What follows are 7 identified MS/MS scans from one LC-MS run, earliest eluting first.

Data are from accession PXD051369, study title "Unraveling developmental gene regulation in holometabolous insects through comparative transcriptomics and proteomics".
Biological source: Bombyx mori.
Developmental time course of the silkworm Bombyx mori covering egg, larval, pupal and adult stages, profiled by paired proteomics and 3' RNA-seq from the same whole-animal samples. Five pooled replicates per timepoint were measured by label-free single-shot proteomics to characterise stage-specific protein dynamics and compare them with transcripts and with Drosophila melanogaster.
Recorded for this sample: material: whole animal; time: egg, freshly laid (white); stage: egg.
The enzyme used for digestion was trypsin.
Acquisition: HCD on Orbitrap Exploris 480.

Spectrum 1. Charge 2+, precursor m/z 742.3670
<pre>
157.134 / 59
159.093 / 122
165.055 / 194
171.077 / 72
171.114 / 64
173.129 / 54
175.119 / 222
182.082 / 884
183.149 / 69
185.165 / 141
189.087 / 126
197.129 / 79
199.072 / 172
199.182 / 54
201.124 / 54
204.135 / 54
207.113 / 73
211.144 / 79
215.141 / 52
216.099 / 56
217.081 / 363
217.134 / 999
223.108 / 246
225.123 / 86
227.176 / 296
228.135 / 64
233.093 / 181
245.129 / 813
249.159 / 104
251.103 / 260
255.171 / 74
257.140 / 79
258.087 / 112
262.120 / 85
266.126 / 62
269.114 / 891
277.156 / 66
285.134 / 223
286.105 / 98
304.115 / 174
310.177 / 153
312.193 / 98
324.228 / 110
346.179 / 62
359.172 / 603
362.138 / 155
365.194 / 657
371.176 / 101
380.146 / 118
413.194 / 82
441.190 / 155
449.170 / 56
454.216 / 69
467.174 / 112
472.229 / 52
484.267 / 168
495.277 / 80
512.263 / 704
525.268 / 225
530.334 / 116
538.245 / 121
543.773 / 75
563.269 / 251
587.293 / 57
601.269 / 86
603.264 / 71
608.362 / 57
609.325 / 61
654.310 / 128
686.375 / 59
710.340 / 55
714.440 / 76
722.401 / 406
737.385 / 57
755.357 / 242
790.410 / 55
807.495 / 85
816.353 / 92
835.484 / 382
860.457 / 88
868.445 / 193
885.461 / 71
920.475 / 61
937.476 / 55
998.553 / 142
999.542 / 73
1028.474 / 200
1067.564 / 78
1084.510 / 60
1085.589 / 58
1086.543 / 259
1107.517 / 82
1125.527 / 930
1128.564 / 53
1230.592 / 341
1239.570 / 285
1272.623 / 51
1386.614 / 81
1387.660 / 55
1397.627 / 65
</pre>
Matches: {"VQHFPIIYSESY picked at isotope +1": "very high, 99%"}
Matched intensity: 32%; Cleavages seen: 9 of 11; Species: Bombyx mori; Observed mass: 1482.719 Da (M+1 peak)
Fragment matches:
182.082 y_1
269.114 y_2
228.135 b_2
365.194 b_3
512.263 b_4
722.401 b_6
835.484 b_7
998.553 b_8
1085.589 b_9
251.103 y_2-18
380.146 y_3-18
467.174 y_4-18
1067.564 b_9-18
484.267 a_4
807.495 a_7
286.105 internal-SES-18
304.115 internal-SES
324.228 internal-PII
413.194 internal-QHF
495.277 internal-HFPI

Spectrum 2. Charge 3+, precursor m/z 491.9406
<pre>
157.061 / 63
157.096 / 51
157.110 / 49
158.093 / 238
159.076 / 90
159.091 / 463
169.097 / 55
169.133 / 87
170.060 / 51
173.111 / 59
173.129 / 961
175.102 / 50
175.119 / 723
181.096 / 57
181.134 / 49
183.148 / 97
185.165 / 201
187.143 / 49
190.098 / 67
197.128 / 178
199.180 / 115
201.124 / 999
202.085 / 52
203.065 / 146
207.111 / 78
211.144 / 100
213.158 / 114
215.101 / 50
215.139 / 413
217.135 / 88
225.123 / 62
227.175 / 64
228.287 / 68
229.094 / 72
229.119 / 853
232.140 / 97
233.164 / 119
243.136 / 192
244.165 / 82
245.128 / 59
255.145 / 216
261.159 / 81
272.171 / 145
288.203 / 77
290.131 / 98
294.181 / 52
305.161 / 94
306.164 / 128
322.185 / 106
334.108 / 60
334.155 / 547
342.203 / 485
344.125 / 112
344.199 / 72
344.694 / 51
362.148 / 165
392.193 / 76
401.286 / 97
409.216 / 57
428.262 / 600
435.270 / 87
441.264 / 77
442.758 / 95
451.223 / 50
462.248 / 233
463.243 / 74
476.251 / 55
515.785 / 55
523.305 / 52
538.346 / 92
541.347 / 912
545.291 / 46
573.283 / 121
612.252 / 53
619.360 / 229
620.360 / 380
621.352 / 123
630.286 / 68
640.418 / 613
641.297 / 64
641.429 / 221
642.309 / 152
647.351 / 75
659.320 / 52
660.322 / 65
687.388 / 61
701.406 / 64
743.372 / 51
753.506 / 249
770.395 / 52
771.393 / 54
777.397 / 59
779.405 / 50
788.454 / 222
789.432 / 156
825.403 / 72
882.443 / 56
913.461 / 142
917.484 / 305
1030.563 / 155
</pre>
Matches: {"SLEILESYHLLR picked at isotope +1": "very high, 99%"}
Matched intensity: 25%; Cleavages seen: 9 of 11; Species: Bombyx mori; Observed mass: 1472.800 Da (M+1 peak)
Fragment matches:
175.119 y_1
288.203 y_2
401.286 y_3
538.346 y_4
701.406 y_5
788.454 y_6
917.484 y_7
1030.563 y_8
515.785 y_8(2+)
201.124 b_2
157.110 y_1-18
158.093 y_1-17
261.159 y_4-17(2+)
173.129 a_2

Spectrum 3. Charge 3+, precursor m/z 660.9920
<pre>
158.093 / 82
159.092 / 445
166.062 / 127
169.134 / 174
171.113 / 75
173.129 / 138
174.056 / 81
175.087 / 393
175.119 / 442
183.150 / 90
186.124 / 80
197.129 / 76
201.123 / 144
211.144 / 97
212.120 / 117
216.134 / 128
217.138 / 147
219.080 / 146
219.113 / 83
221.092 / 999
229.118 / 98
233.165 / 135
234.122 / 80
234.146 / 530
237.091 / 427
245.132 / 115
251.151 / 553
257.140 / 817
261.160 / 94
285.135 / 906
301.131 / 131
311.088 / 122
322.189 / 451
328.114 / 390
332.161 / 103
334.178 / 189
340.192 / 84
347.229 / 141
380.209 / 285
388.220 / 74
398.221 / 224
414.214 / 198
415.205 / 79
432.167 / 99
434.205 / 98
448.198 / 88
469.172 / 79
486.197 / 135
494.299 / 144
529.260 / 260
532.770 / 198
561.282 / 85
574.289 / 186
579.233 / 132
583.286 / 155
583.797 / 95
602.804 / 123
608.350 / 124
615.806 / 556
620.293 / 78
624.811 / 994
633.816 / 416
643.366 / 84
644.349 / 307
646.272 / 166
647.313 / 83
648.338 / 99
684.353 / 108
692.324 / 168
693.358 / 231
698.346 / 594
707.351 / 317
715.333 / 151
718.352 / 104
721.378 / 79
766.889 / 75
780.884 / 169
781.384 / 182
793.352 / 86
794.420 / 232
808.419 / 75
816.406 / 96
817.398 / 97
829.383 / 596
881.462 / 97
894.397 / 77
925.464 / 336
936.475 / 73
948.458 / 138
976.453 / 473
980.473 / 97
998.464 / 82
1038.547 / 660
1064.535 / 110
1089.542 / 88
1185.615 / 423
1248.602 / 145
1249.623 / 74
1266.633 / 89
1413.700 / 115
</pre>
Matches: {"LHYIGHSQGATTFFALMS": "very high, 99%"}
Matched intensity: 28%; Cleavages seen: 11 of 17; Species: Bombyx mori; Observed mass: 1979.954 Da; Peptide ends: one end was not made by the enzyme
Fragment matches:
237.091 y_2
816.406 y_7
251.151 b_2
414.214 b_3
721.378 b_6
808.419 b_7
936.475 b_8
1064.535 b_10
532.770 b_10(2+)
583.286 b_11(2+)
1266.633 b_12
633.816 b_12(2+)
1413.700 b_13
707.351 b_13(2+)
780.884 b_14(2+)
219.080 y_2-18
332.161 y_3-18
976.453 b_9-17
574.289 b_11-18(2+)
1248.602 b_12-18
624.811 b_12-18(2+)
698.346 b_13-18(2+)
334.178 internal-YIG
781.384 b_14(2+) M+1

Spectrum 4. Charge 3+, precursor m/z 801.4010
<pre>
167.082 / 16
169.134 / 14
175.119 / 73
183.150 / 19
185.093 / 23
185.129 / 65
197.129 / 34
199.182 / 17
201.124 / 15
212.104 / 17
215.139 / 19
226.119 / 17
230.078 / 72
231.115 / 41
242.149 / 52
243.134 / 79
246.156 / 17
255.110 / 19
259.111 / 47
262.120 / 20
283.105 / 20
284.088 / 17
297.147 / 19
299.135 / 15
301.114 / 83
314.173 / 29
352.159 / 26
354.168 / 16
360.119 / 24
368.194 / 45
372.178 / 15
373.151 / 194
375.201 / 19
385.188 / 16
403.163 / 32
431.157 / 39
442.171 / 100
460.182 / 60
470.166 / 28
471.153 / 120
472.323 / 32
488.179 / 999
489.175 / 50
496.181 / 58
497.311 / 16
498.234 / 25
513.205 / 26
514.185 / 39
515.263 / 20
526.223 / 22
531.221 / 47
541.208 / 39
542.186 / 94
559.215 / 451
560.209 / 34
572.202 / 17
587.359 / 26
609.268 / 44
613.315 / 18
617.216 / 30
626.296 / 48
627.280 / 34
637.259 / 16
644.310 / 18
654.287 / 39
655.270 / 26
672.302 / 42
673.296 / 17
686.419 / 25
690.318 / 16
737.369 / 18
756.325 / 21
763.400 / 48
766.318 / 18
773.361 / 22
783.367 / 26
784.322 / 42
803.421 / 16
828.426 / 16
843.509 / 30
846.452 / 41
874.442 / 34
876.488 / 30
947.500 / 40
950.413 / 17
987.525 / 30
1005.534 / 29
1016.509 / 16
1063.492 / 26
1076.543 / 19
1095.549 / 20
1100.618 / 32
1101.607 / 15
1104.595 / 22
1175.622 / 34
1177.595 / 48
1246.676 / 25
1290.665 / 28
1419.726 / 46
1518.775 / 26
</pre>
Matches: {"GGPSASAAFHVELTETC[Carbamidomethyl]VDLLAR picked at isotope +1": "high, 90%"}
Matched intensity: 11%; Cleavages seen: 16 of 22; Observed mass: 2401.181 Da (M+1 peak)
Fragment matches:
175.119 y_1
246.156 y_2
472.323 y_4
587.359 y_5
686.419 y_6
846.452 y_7
947.500 y_8
1076.543 y_9
1177.595 y_10
1290.665 y_11
1419.726 y_12
1518.775 y_13
828.426 y_14(2+)
1016.509 y_18(2+)
1095.549 y_20(2+)
212.104 b_3
299.135 b_4
352.159 b_5-18

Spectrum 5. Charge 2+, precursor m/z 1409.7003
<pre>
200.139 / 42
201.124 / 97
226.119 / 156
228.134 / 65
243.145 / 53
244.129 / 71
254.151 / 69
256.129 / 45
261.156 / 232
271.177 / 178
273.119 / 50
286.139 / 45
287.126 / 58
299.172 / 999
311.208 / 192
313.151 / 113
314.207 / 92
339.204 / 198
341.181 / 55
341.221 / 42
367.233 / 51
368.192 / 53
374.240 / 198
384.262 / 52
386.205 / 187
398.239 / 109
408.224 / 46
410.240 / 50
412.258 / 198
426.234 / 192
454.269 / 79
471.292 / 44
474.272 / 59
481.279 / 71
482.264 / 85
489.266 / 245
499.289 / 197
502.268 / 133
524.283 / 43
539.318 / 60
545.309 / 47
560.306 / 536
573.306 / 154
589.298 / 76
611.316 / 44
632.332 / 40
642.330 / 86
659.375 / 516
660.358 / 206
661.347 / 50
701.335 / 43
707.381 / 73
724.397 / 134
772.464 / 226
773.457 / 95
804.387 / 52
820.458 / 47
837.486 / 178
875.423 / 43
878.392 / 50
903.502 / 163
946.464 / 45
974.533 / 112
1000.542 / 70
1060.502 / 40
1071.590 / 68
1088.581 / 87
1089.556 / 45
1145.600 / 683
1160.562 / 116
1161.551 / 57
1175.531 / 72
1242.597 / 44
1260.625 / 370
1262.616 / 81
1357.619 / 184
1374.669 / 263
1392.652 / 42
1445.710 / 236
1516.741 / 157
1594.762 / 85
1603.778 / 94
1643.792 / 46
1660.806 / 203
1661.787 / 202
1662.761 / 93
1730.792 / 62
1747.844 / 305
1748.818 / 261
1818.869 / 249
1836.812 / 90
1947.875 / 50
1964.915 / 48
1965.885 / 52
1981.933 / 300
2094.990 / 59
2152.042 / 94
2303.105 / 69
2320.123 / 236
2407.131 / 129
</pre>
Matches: {"ANIISPAGIYASGSAANN[Deamidated]GNAMIVADLNK": "very high, 98%"}
Matched intensity: 73%; Cleavages seen: 24 of 28; Species: Bombyx mori; Observed mass: 2817.386 Da
Fragment matches:
261.156 y_2
374.240 y_3
489.266 y_4
560.306 y_5
659.375 y_6
772.464 y_7
903.502 y_8
974.533 y_9
1088.581 y_10
1145.600 y_11
1260.625 y_12
1374.669 y_13
1445.710 y_14
1516.741 y_15
1603.778 y_16
1660.806 y_17
1747.844 y_18
1818.869 y_19
1981.933 y_20
2094.990 y_21
2152.042 y_22
2320.123 y_24
1160.562 y_24(2+)
2407.131 y_25
299.172 b_3
412.258 b_4
499.289 b_5
724.397 b_8
837.486 b_9
1000.542 b_10
1071.590 b_11
243.145 y_2-18
244.129 y_2-17
1643.792 y_17-17
1730.792 y_18-17
1964.915 y_20-17
2303.105 y_24-17
481.279 b_5-18
482.264 b_5-17
707.381 b_8-17
820.458 b_9-17
271.177 a_3
384.262 a_4
471.292 a_5
200.139 internal-NI-28
201.124 internal-IS
226.119 internal-PAG
228.134 internal-NI
256.129 internal-SPA
286.139 internal-VAD
313.151 internal-SPAG
314.207 internal-IIS
339.204 internal-PAGI
341.221 internal-NII
502.268 internal-PAGIY
573.306 internal-PAGIYA

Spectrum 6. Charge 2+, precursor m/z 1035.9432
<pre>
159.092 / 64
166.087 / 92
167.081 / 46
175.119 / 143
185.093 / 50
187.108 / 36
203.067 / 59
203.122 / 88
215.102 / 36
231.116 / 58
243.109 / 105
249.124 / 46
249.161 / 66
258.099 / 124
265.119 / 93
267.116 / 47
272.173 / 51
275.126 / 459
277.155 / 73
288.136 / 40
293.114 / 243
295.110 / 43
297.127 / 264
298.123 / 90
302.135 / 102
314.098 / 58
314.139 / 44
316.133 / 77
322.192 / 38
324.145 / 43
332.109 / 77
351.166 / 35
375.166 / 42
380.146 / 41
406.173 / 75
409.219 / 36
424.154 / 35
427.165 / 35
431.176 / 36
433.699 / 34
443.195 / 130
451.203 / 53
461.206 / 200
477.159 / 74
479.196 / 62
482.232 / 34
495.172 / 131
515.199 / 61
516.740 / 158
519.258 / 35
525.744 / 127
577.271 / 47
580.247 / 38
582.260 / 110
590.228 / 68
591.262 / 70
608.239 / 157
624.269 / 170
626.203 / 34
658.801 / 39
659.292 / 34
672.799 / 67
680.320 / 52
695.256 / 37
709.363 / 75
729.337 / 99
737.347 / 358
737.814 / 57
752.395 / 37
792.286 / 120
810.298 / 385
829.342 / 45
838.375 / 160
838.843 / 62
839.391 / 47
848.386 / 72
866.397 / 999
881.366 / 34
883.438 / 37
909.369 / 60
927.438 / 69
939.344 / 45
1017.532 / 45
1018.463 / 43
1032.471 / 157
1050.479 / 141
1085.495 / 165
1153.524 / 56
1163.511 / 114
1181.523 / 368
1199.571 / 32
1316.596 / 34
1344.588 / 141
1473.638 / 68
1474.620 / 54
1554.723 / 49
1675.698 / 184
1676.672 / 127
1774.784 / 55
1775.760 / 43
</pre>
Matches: {"HHWYLEPSMYESDVMF": "very high, 99%"}
Matched intensity: 67%; Cleavages seen: 12 of 15; Observed mass: 2069.872 Da; Peptide ends: one end was not made by the enzyme
Fragment matches:
166.087 y_1
297.127 y_2
275.126 b_2
461.206 b_3
624.269 b_4
737.347 b_5
866.397 b_6
1050.479 b_8
525.744 b_8(2+)
1181.523 b_9
591.262 b_9(2+)
1344.588 b_10
672.799 b_10(2+)
1473.638 b_11
1675.698 b_13
580.247 y_5-18
443.195 b_3-18
848.386 b_6-18
1032.471 b_8-18
516.740 b_8-18(2+)
1163.511 b_9-18
582.260 b_9-18(2+)
829.342 b_13-18(2+)
709.363 a_5
1153.524 a_9
1316.596 a_10
167.081 internal-PS-18
185.093 internal-PS
187.108 internal-DV-28
203.067 internal-SD
203.122 internal-VM-28
215.102 internal-DV
231.116 internal-VM
249.161 internal-YL-28
265.119 internal-YE-28
267.116 internal-MY-28
277.155 internal-YL
293.114 internal-YE
295.110 internal-MY
298.123 internal-PSM-18
302.135 internal-SDV
314.098 internal-ESD-18
316.133 internal-PSM
324.145 internal-HW
332.109 internal-ESD
380.146 internal-YES
424.154 internal-MYE
431.176 internal-ESDV
479.196 internal-PSMY
495.172 internal-YESD
608.239 internal-PSMYE
159.092 W immonium

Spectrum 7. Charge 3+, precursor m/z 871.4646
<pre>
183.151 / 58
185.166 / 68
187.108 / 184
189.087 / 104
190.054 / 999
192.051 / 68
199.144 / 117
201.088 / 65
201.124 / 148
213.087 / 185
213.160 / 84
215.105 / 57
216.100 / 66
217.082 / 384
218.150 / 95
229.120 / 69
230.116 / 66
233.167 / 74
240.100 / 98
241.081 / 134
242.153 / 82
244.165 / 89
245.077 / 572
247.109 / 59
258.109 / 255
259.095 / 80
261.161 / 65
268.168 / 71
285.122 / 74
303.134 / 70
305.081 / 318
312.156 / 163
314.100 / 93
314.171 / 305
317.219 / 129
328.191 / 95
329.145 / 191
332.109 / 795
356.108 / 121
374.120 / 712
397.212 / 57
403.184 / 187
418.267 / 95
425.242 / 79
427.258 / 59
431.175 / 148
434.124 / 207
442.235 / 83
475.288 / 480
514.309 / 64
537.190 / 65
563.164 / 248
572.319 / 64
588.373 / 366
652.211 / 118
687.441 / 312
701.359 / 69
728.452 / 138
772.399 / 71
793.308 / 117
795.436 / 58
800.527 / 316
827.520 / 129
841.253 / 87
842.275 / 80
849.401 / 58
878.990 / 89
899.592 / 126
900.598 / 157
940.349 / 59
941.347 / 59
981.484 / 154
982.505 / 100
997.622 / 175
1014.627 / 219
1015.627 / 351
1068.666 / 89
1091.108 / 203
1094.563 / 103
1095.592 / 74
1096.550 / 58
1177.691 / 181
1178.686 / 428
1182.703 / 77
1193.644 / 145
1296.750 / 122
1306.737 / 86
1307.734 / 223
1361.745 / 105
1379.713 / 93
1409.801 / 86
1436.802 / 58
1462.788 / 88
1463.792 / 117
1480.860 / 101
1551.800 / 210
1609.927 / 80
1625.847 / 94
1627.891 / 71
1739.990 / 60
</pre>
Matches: {"SSQEPDVLFEALNNAGIVTLNRPK": "high, 90%"}
Matched intensity: 11%; Cleavages seen: 14 of 23; Species: Bombyx mori; Observed mass: 2611.372 Da; Peptide ends: one end was not made by the enzyme
Fragment matches:
244.165 y_2
514.309 y_4
728.452 y_6
827.520 y_7
997.622 y_9
1068.666 y_10
1182.703 y_11
1296.750 y_12
1409.801 y_13
1480.860 y_14
1609.927 y_15
878.990 y_16(2+)
1091.108 y_20(2+)
303.134 b_3
1739.990 y_16-17
285.122 b_3-18